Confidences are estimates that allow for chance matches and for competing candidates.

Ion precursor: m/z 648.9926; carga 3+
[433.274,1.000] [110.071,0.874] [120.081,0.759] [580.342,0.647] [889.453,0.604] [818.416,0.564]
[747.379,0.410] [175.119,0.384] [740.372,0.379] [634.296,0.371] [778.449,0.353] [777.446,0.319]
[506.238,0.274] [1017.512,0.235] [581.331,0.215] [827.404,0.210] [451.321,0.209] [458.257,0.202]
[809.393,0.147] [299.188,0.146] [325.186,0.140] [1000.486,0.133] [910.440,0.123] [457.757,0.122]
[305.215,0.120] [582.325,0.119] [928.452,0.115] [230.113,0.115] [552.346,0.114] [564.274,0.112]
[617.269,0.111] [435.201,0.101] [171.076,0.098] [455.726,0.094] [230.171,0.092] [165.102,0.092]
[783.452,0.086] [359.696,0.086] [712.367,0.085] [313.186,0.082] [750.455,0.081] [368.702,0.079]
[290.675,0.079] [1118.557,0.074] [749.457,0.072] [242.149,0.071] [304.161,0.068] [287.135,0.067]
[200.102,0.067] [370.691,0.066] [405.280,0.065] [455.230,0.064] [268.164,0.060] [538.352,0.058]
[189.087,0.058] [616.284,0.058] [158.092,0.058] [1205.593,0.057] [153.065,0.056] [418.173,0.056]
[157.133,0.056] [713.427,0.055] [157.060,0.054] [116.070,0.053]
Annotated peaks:
120.081 imm(F)
158.092 y1-17
171.076 ST-18 internal
175.119 y1
189.087 ST internal
200.102 QA internal
230.113 TQ internal
242.149 LQ internal
287.135 y2-17
304.161 y2
305.215 whole tag
313.186 ALQ internal
405.280 a1
418.173 y3-17
433.274 b1
435.201 y3
506.238 y4
552.346 a2
580.342 b2
616.284 y5-18
617.269 y5-17
634.296 y5
740.372 b3
747.379 y6
809.393 b4-18
818.416 y7
827.404 b4
889.453 y8
910.440 b5-18
928.452 b5
1000.486 y9-17
1017.512 y9
1118.557 y10
1205.593 y11
ID: [TMTpro]-QFC[Carbamidomethyl]STQAALQAMER (prob. 0.99)
Modified residues: a TMTpro tag on the N-terminus and carbamidomethylation on C3
Molecular formula: C75[13C]7H134N22[15N]2O26S2
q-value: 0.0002
Protein's organism: Homo sapiens

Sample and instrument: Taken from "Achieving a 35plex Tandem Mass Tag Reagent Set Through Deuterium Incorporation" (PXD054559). The sample derives from Homo sapiens. Sample details: material: cells. Proteins were cut into peptides with trypsin. Fragmentation | HCD.